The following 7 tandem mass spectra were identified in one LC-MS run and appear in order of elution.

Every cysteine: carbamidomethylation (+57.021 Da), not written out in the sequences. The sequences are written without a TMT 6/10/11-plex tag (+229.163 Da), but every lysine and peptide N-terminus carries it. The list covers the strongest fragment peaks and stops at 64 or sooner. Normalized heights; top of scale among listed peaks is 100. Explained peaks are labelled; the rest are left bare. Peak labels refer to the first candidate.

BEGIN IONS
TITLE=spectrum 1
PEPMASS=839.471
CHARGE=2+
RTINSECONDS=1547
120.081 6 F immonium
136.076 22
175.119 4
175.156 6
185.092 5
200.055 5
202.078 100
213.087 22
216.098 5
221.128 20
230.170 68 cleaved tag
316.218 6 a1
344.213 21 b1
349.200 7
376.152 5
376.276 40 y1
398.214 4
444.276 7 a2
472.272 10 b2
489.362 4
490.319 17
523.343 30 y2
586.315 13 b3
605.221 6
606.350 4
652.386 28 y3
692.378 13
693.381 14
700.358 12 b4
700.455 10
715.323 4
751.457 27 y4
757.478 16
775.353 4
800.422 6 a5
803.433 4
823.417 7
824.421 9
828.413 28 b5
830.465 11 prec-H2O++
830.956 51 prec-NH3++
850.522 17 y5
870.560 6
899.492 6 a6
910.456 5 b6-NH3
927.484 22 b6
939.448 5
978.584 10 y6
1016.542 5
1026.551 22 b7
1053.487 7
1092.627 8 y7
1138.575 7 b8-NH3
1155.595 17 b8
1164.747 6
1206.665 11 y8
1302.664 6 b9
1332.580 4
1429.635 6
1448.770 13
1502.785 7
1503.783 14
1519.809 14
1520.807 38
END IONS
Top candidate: NQNNQVVEFK
Certainty: 99%
Competing matches: none
Monoisotopic mass: 1676.9252 Da

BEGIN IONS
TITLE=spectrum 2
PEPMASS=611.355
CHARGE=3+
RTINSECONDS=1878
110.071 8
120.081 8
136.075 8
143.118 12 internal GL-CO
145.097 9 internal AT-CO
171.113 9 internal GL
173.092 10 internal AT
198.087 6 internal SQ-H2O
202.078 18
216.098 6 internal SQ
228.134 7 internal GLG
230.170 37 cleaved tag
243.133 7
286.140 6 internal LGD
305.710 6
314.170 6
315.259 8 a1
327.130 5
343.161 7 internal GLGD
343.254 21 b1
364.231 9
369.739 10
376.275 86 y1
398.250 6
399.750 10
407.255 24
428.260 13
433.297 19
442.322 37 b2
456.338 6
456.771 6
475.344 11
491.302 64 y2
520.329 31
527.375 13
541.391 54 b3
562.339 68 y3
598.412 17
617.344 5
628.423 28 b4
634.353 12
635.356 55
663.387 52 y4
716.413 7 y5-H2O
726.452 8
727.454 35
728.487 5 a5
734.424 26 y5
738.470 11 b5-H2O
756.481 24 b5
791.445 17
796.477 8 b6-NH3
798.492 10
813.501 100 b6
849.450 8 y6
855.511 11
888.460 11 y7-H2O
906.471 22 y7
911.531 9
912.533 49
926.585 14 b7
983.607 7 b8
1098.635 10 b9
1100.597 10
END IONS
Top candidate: IVVSQGLGDATADK
Certainty: 99%
Competing matches: none
Monoisotopic mass: 1831.0457 Da

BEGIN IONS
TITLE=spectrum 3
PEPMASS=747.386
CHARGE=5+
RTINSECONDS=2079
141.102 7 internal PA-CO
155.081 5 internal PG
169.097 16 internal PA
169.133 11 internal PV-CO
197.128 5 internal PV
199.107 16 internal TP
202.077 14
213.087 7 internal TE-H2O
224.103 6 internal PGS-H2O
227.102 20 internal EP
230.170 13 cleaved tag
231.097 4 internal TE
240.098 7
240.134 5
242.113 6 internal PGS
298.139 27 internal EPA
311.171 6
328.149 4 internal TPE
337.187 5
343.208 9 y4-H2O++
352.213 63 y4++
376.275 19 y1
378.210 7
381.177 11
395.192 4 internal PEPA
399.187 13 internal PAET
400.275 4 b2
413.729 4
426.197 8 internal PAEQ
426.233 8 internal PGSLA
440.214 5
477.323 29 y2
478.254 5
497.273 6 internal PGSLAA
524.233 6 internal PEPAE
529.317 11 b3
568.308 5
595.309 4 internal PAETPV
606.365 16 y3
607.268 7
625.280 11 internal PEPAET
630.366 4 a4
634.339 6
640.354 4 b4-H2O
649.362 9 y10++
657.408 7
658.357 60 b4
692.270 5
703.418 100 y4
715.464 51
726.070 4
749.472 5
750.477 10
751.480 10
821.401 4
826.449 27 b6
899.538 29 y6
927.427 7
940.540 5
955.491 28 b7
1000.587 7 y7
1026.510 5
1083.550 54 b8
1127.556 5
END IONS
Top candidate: GIEEPAEQPGSLAAATEEVTPEPAETPVPETK
Certainty: 90%
Competing matches: none
Monoisotopic mass: 3731.9035 Da

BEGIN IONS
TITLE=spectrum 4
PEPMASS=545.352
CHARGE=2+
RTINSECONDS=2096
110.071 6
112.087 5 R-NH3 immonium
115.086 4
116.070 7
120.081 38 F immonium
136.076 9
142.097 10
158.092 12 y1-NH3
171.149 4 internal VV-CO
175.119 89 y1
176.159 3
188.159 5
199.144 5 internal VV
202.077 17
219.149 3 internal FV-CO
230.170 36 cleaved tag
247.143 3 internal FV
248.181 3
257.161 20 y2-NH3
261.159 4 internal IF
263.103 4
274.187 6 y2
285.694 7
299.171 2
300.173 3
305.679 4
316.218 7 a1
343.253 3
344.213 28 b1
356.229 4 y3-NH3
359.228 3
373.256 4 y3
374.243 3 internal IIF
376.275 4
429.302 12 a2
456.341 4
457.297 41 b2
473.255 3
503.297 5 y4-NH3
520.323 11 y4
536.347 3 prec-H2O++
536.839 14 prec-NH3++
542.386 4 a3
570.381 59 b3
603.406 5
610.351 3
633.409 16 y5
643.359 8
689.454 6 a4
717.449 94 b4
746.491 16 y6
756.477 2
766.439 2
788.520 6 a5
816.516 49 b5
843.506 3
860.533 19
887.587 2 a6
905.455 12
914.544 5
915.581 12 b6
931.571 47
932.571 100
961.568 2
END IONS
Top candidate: NIIFVVR
Certainty: 99%
Competing matches: none
Monoisotopic mass: 1088.6909 Da

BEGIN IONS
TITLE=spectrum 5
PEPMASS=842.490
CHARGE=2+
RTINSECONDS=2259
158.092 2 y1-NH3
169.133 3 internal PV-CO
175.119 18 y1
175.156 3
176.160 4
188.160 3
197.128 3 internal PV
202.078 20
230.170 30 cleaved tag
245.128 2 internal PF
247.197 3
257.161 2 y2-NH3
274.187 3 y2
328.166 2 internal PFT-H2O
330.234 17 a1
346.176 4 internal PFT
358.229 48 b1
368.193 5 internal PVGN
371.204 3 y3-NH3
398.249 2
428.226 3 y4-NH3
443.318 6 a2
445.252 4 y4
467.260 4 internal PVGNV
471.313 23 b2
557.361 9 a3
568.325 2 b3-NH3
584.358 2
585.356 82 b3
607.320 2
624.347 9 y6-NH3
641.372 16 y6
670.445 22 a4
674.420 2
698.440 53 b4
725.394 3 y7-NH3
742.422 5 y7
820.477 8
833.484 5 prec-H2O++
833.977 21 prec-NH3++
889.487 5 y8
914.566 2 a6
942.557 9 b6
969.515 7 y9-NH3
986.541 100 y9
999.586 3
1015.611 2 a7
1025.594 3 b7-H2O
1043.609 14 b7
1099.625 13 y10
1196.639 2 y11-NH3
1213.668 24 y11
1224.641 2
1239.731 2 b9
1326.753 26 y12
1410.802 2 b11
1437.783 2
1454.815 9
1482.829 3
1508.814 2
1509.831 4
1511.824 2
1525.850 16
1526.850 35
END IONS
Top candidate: QLNIPFTPVGNVR
Certainty: 99%
Competing matches: none
Monoisotopic mass: 1682.9671 Da

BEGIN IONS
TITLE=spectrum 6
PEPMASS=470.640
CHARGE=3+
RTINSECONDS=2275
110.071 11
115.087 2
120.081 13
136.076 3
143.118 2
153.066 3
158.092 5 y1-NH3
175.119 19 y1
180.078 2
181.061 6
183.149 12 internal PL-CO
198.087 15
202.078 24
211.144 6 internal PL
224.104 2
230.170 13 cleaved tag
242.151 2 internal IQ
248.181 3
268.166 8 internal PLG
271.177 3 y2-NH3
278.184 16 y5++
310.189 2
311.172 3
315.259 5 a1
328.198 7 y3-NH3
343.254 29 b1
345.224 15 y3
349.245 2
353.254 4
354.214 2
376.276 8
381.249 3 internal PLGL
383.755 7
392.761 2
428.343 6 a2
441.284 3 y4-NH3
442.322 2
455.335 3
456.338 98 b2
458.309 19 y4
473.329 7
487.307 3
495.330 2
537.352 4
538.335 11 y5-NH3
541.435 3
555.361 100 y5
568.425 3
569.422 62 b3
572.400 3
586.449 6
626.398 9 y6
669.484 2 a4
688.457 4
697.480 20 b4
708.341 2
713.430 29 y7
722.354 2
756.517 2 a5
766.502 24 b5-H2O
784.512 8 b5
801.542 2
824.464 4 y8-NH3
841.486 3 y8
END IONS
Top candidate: LIIQSAPLGLR
Certainty: 99%
Competing matches: none
Monoisotopic mass: 1408.8969 Da

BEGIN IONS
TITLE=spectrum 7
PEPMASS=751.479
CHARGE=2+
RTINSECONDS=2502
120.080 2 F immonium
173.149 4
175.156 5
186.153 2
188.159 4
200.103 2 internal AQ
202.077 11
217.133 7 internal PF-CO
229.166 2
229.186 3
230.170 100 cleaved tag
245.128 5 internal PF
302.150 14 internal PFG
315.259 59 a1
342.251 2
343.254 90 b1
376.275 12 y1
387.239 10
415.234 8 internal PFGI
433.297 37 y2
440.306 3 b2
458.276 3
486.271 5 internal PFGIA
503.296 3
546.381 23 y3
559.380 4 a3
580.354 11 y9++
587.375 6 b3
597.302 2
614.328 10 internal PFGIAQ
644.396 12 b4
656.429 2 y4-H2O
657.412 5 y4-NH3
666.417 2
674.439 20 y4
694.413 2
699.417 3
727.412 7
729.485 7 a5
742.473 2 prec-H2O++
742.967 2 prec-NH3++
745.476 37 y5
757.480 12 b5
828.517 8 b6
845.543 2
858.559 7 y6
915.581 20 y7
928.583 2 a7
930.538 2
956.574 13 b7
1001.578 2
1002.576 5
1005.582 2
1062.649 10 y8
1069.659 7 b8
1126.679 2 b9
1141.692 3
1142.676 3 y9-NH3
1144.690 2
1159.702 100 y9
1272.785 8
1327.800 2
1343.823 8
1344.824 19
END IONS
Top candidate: LPFGIAQIGK
Certainty: 99%
Competing matches: none
Monoisotopic mass: 1500.9434 Da

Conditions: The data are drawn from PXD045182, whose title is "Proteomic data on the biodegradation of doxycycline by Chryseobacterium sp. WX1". Origin (species): Chryseobacterium sp. P567. Recorded for this sample: strain: WX1; material: cells; time: 24 h; medium: doxycycline degradation medium. Peptides were produced with trypsin as the protease. Precursors were fragmented using HCD; instrument: Orbitrap Exploris 480.